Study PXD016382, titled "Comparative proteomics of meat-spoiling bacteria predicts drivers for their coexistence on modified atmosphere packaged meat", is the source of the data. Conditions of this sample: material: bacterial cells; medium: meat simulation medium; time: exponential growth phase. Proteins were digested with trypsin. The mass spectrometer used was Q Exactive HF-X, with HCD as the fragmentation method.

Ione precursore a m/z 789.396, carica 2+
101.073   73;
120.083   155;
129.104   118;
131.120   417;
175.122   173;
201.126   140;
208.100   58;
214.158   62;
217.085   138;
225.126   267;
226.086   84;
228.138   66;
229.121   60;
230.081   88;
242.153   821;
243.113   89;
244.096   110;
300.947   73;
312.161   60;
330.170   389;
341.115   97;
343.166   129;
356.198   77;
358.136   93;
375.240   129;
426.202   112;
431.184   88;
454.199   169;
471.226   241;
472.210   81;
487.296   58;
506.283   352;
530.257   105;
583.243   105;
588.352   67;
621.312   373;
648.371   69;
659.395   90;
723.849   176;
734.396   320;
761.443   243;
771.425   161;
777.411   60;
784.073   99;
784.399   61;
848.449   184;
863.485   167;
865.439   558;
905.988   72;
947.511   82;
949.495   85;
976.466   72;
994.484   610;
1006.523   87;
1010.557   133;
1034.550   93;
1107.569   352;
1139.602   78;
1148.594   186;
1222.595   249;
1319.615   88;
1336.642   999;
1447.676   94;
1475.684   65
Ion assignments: y1+ (175.122) | y3+ (375.240) | y4+ (506.283) | y5+ (621.312) | y6+ (734.396) | y7+ (865.439) | y8+ (994.484) | y9+ (1107.569) | y10+ (1222.595) | y11+ (1336.642) | b2+ (242.153) | b3+ (356.198) | b4+ (471.226) | y8-H2O+ (976.466) | y11-NH3+ (1319.615) | y12-NH3+ (1447.676) | y12-H2O++ (723.849) | b2-NH3+ (225.126) | b4-NH3+ (454.199) | a2+ (214.158) | SL internal (201.126) | DL internal (229.121) | ND internal (230.081) | QN internal (243.113) | NDL internal (343.166) | NDLE internal (472.210) | imm. Q (101.073)
Candidate sequences:
- IQNDLEMLDMSLR	99%
Bonds covered: 10 of 12
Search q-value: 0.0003
Neutral mass: 1576.777 Da
Probable co-eluting peptide: QDINSSELVDKEFGFASNLVR, 3+, precursor 790.08. Ions: b2+ (244.096) | y5+ (588.352) | y6+ (659.395) | y8+ (863.485) | y9+ (1010.557) | y10+ (1139.602)